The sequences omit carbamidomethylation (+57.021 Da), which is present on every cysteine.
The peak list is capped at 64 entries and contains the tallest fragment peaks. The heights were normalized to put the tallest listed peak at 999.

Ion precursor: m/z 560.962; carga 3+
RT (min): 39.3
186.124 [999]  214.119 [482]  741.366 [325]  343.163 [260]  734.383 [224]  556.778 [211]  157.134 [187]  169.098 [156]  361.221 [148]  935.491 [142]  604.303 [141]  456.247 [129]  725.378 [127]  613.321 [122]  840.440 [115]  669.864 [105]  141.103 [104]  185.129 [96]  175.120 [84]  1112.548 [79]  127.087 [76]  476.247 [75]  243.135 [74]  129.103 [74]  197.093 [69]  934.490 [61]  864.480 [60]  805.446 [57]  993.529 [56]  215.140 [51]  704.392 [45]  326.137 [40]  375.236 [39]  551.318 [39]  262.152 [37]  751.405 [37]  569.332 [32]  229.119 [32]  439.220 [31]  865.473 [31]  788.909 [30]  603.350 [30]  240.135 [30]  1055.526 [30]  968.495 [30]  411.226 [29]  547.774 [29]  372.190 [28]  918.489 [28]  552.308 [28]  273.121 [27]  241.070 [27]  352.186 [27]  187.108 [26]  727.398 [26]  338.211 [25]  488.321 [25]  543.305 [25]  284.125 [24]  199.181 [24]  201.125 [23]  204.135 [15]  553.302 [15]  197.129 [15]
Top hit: NVELLGSQVHQDSVR (very high, 99%)
Chemical formula: C70H117N23O25
Explained intensity: 74%
Bonds covered: 12 of 14
From protein: Transmembrane protein 44 (TMEM44, Q2T9K0)
Observed mass: 1679.864 Da
Fragment annotation:
169.098  SV-H2O internal
175.120  y1+
186.124  a2+
187.108  SV internal
197.093  b2-NH3+
201.125  VE-CO internal
214.119  b2+
215.140  EL-CO internal
229.119  VE internal
243.135  EL internal
273.121  GSQ internal
326.137  b3-NH3+
343.163  b3+
361.221  y3+
372.190  GSQV internal
439.220  b4-NH3+
456.247  b4+
476.247  y4+
547.774  y10-H2O++
551.318  b5-H2O+
552.308  b5-NH3+
556.778  y10++
569.332  b5+
604.303  y5+
613.321  y11++
669.864  y12++
725.378  y13-H2O++
734.383  y13++
741.366  y6+
840.440  y7+
968.495  y8+
1055.526  y9+
1112.548  y10+

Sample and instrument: The origin of the sample is Homo sapiens. Peptide fragmentation: HCD.